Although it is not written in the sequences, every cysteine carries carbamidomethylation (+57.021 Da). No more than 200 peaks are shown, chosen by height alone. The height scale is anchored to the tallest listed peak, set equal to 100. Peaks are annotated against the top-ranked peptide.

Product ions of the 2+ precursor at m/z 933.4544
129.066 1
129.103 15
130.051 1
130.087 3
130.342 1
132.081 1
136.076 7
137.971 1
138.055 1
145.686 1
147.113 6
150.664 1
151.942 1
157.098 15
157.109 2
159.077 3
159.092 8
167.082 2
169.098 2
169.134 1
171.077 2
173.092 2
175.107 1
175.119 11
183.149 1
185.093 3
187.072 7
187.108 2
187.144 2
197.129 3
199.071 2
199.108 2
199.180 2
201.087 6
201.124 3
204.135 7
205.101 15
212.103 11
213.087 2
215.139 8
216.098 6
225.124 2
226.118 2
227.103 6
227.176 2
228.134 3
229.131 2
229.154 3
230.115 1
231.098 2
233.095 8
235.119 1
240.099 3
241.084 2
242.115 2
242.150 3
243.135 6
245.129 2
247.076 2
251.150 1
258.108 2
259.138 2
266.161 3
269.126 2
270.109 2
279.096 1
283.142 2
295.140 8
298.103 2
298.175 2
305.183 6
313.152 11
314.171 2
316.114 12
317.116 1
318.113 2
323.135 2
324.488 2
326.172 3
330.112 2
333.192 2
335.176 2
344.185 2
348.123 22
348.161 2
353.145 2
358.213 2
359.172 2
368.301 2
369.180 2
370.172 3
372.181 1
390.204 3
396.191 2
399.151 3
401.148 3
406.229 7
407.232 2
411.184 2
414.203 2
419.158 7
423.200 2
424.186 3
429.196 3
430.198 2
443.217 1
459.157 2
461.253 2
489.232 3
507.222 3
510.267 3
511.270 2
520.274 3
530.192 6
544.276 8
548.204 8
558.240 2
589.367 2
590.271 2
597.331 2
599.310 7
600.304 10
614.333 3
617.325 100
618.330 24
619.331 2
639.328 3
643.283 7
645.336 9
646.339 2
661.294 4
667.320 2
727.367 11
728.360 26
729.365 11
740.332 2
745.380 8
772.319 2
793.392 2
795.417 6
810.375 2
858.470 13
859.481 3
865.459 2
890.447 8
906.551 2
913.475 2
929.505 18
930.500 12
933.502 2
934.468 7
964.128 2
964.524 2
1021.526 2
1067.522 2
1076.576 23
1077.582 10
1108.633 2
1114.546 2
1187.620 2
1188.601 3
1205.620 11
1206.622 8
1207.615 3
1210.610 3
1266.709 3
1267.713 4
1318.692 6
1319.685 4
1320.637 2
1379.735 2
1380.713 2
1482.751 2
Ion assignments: 129.103 y1-H2O | 130.087 y1-NH3 | 147.113 y1 | 159.077 int TG | 173.092 int AE-CO | 187.072 int DA | 187.108 y2-NH3 | 201.087 int AE | 204.135 y2 | 205.101 a2 | 212.103 int PN | 215.139 int EL-CO | 216.098 int NT | 225.124 int EL-H2O | 226.118 int QP | 233.095 b2 | 242.150 int IQ | 243.135 int EL | 247.076 int MD | 295.140 int PNT-H2O | 298.103 int DAE-H2O | 305.183 y3 | 313.152 int PNT | 314.171 int AEL | 316.114 int DAE | 317.116 int DAE iso1 | 318.113 int MDA | 330.112 b3-H2O | 348.123 b3 | 390.204 int LEF | 401.148 b4-H2O | 406.229 y4 | 407.232 y4 iso1 | 414.203 int PNTT | 419.158 b4 | 429.196 int DAEL | 443.217 int AELE | 520.274 y5 | 530.192 b5-H2O | 548.204 b5 | 599.310 y6-H2O | 600.304 y6-NH3 | 617.325 y6 | 618.330 y6 iso1 | 619.331 y6 iso2 | 643.283 b6-H2O | 661.294 b6 | 727.367 y7-H2O | 728.360 y7-NH3 | 729.365 y7-NH3 iso1 | 745.380 y7 | 772.319 b7-H2O | 858.470 y8 | 859.481 y8 iso1 | 929.505 y9 | 930.500 y9 iso1 | 1076.576 y10 | 1077.582 y10 iso1 | 1187.620 y11-H2O | 1188.601 y11-NH3 | 1205.620 y11 | 1206.622 y11 iso1 | 1207.615 y11 iso2 | 1318.692 y12 | 1319.685 y12 iso1
Interpretation: TMDAELEFAIQPNTTGK (0.99)
Precursor mass error: +3.5 ppm; Precursor neutral mass: 1864.894 Da; Residues whose order the peaks leave open: T1-M2

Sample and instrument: The sample is from Homo sapiens. Colon mucosa biopsies from ulcerative colitis patients (non-inflamed tissue) and healthy controls were profiled by label-free proteomics to study the host-microbial interacting surface. Ten patients and ten controls were sampled, and each biopsy was analysed in technical triplicate in one batch. The sample: material: colon mucosa biopsy (sigmoid); clinical group: ulcerative colitis (non-inflamed tissue); method: nanoLC C18, Q Exactive Plus, positive DDA, label-free. Peptides were fragmented with HCD.